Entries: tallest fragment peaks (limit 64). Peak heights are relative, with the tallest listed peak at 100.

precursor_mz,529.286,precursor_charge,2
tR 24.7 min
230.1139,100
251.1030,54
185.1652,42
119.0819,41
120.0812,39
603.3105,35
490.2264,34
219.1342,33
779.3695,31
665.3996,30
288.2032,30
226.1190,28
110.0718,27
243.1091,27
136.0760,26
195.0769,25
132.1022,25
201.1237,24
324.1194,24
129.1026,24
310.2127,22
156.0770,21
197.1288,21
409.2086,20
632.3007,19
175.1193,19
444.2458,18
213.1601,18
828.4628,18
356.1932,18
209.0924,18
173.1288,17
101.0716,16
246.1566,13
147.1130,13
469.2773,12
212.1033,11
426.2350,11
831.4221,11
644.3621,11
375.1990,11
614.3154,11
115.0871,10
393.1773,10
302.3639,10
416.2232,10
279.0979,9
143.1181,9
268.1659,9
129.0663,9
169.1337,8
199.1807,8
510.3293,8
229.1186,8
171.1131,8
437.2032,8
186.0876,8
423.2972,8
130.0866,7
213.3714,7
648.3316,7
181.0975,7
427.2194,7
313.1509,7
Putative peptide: TQYPVIISH
P(correct): 90%
Competing matches: -
PTMs: none | Chemical formula: C49H76N12O14 | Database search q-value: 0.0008 | Neutral mass: 1056.557 Da
Fragment matches: 156.08: y1, 243.11: y2, 356.19: y3, 469.28: y4, 665.40: y6, 828.46: y7, 230.11: b2, 393.18: b3, 490.23: b4, 212.10: b2-H2O, 310.21: internal PVI, 423.30: internal PVII, 510.33: internal PVIIS, 101.07: immonium Q, 110.07: immonium H, 136.08: immonium Y

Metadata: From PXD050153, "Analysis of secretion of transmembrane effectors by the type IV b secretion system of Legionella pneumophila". In terms of species, the sample is from Legionella pneumophila. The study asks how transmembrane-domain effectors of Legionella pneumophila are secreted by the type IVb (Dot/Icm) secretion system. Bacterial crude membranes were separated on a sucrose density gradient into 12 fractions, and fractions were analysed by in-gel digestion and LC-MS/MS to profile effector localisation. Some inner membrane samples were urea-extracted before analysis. enzyme=trypsin. Recorded with HCD fragmentation (instrument: Q Exactive).